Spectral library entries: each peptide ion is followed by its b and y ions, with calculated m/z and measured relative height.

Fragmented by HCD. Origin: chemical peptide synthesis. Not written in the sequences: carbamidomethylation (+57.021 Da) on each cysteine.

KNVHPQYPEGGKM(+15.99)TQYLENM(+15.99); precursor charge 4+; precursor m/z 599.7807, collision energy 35
(166.053 100%) [y1]
(280.096 23%) [y2]
(288.666 3%) [b5++]
(342.214 5%) [b3]
(352.696 32%) [b6++]
(403.200 1%) [b11+++]
(409.139 3%) [y3]
(434.227 31%) [b7++]
(479.272 65%) [b4]
(482.754 3%) [b8++]
(528.593 5%) [b14+++]
(547.275 8%) [b9++]
(571.279 8%) [b15+++]
(575.786 2%) [b10++]
(576.325 4%) [b5]
(604.296 6%) [b11++]
(625.633 7%) [b16+++]
(663.328 3%) [b17+++]
(668.344 2%) [b12++]
(704.384 15%) [b6]
(765.334 2%) [y13++]
(792.385 4%) [b14++]
(856.415 10%) [b15++]
(867.447 21%) [b7]
(937.946 5%) [b16++]
(1093.542 2%) [b9]

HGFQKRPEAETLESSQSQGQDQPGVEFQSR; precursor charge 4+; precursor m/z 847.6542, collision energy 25
(175.119 3%) [y1]
(195.088 2%) [b2]
(262.151 7%) [y2]
(342.156 2%) [b3]
(383.198 5%) [y6++]
(390.210 5%) [y3]
(460.235 49%) [y8++]
(508.592 2%) [b13+++]
(537.278 14%) [y4]
(537.602 2%) [b14+++]
(590.797 2%) [b10++]
(609.299 2%) [b16+++]
(638.310 5%) [b17+++]
(641.320 3%) [b11++]
(666.321 27%) [y5]
(680.996 3%) [b18+++]
(697.862 12%) [b12++]
(700.003 7%) [b19+++]
(742.689 3%) [b20+++]
(762.384 22%) [b13++]
(765.389 5%) [y6]
(781.032 15%) [b21+++]
(781.863 3%) [y14++]
(805.900 11%) [b14++]
(822.410 13%) [y7]
(823.718 8%) [b22+++]
(849.416 12%) [b15++]
(856.069 2%) [b23+++]
(875.076 4%) [b24+++]
(913.445 28%) [b16++]
(919.463 100%) [y8]
(956.961 13%) [b17++]
(1020.990 19%) [b18++]
(1047.522 10%) [y9]
(1049.501 10%) [b19++]
(1113.530 9%) [b20++]
(1162.549 16%) [y10]
(1171.044 11%) [b21++]
(1235.073 25%) [b22++]
(1290.607 2%) [y11]
(1347.629 8%) [y12]
(1562.719 2%) [y14]

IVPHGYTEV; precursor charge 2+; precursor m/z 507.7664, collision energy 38
(118.086 100%) [y1]
(213.160 47%) [b2]
(247.129 5%) [y2]
(310.213 3%) [b3]
(334.182 8%) [b6++]
(348.177 7%) [y3]
(447.271 4%) [b4]
(504.293 9%) [b5]
(511.240 5%) [y4]
(705.320 27%) [y6]
(768.404 7%) [b7]
(802.373 40%) [y7]
(897.446 5%) [b8]
(901.441 3%) [y8]

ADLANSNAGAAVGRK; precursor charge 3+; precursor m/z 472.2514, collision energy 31
(147.113 11%) [y1]
(187.071 25%) [b2]
(265.674 5%) [y5++]
(300.155 24%) [b3]
(301.193 4%) [y6++]
(329.703 3%) [y7++]
(360.235 13%) [y3]
(365.222 4%) [y8++]
(371.193 5%) [b4]
(422.243 7%) [y9++]
(459.304 12%) [y4]
(465.759 35%) [y10++]
(522.781 75%) [y11++]
(530.341 20%) [y5]
(558.299 100%) [y12++]
(572.267 3%) [b6]
(601.378 5%) [y6]
(614.841 38%) [y13++]
(658.399 41%) [y7]
(672.355 19%) [y14++]
(729.437 15%) [y8]
(843.480 11%) [y9]
(930.512 8%) [y10]
(1044.554 3%) [y11]